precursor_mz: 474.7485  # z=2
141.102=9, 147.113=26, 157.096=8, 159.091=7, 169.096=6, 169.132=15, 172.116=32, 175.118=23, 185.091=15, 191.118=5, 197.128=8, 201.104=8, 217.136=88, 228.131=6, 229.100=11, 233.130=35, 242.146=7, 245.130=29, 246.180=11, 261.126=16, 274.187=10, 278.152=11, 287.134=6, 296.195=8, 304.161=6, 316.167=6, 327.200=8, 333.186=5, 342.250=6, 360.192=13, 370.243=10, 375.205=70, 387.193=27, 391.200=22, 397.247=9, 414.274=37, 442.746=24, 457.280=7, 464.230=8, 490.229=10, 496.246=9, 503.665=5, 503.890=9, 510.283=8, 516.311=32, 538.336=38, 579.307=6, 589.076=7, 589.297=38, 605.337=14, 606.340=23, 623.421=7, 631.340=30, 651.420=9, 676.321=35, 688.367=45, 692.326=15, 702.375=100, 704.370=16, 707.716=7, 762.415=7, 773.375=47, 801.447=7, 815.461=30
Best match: M[+15.9949]LVVDPMK
Confidence: very strong
Modified residues: oxidation on M1
Formula: C41H73N9O12S2
Share of listed intensity explained: 26%
Backbone bonds with an ion: 7 of 7
Ions assigned: 147.113 -> y1+, 197.128 -> b2-CH4SO+, 233.130 -> a2+, 261.126 -> b2+, 278.152 -> y2+, 296.195 -> b3-CH4SO+, 360.192 -> b3+, 375.205 -> y3+, 442.746 -> precursor-CH4SO++, 490.229 -> y4+, 589.297 -> y5+, 688.367 -> y6+, 801.447 -> y7+

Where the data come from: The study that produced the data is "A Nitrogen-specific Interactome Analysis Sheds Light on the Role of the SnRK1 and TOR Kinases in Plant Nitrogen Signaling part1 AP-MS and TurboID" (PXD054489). Species: Arabidopsis thaliana. The sample: strain: PSB-D cell culture; material: cell suspension culture cells. Digestion: trypsin. Measurements were performed with Q Exactive as the instrument.